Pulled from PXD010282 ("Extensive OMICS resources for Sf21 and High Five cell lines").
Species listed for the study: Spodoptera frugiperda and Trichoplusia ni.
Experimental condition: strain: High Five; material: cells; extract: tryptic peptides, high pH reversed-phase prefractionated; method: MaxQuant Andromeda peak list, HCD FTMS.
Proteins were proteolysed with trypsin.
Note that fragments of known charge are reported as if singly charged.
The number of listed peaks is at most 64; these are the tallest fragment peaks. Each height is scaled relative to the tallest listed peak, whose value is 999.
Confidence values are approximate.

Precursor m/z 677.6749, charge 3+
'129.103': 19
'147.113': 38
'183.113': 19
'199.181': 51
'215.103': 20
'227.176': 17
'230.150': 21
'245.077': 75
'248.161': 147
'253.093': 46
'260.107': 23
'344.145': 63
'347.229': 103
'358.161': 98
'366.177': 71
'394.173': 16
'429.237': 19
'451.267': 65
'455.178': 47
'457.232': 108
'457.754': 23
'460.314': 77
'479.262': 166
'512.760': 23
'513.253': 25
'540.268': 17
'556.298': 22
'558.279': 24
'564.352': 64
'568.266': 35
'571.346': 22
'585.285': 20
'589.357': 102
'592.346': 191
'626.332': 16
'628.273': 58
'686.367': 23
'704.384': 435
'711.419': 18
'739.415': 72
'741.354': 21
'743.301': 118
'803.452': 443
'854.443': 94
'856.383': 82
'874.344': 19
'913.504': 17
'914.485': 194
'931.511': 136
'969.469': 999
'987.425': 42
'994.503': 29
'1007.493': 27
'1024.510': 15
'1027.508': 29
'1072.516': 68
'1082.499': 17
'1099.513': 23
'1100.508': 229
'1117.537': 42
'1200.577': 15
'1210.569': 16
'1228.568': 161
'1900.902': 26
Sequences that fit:
#1 IIDHIFDDMQVDELVTK: 99%
Elemental formula: C90H143N21O30S | Calculated mass: 2030.0030 Da | Error: -0.1 ppm | Bonds covered: 14 of 16 | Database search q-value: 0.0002 | Organism: Trichoplusia ni | Precursor neutral mass: 2030.003 Da
Fragment ions: y1 +K 147.113; y2 +T 248.161; y3 +V 347.229; y4 +L 460.314; y5 +E 589.357; y6 +D 704.384; y7 +V 803.452; y8 +Q 931.511; b2 +II 227.176; b4 +DH 479.262; b5 +I 592.346; b6 +F 739.415; b7 +D 854.443; b8 +D 969.469; b9 +M 1100.508; b10 +Q 1228.568; y1-H2O 129.103; y2-H2O 230.150; y5-H2O 571.346; y6-H2O 686.367; y8-H2O 913.504; y8-NH3 914.485; y16-NH3 1900.902; b9-H2O 1082.499; a2 199.181; a4 451.267; a5 564.352; a6 711.419; a9 1072.516; a10 1200.577; internal-VD 215.103; internal-DE 245.077; internal-DH 253.093; internal-MQ 260.107; internal-VDE 344.145; internal-DEL 358.161; internal-IDH 366.177; internal-VDEL 457.232